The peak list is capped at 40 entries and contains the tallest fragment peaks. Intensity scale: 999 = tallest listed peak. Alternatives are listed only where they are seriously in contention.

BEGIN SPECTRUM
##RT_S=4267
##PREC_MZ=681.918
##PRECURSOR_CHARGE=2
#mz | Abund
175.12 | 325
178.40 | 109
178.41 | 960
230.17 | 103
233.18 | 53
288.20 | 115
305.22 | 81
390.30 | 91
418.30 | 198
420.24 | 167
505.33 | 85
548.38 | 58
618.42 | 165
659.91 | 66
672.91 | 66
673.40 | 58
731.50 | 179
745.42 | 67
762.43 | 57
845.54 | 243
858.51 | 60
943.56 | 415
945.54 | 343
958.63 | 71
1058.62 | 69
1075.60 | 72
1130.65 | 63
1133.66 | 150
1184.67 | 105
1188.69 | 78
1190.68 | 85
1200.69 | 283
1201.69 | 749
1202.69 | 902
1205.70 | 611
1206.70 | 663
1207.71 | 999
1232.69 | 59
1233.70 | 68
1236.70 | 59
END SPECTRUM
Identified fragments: y1 +R 175.12, y6 745.42, y7 +L 858.51, y8 +S 945.54, b1 +[TMTpro]-I 418.30, b2 +S 505.33, b3 +L 618.42, b4 +L 731.50, b5 +N 845.54, b6 +L 958.63, a1 390.30, precursor-H2O 2+ 672.91, precursor-NH3 2+ 673.40, whole tag 305.22
Top hit: [TMTpro]-ISLLNLTER (confident, 99%)
PTMs: a TMTpro tag on the N-terminus
Elemental formula: C54[13C]7H108N14[15N]2O18
Calculated mass: 1361.8203 Da
Backbone bonds with an ion: 7 of 8
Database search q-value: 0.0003
Source protein: BRCA2 and CDKN1A-interacting protein (BCCIP, Q9P287)
Cleavage: one end was not made by the enzyme
Order not fixed by the main ion series: T7-E8

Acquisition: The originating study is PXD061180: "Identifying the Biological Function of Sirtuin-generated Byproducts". Organism: Homo sapiens. Sample details: strain: HCT116; material: cell lysate; extract: soluble fraction after 48-58 °C heat gradient; multiplexed treatments: water control, O-acetyl-ADP-ribose, ADP-ribose, nicotinamide, NAD, AMP (1 mM each). The enzyme used for digestion was trypsin. The instrument was Orbitrap Fusion Lumos, and the fragmentation method was HCD.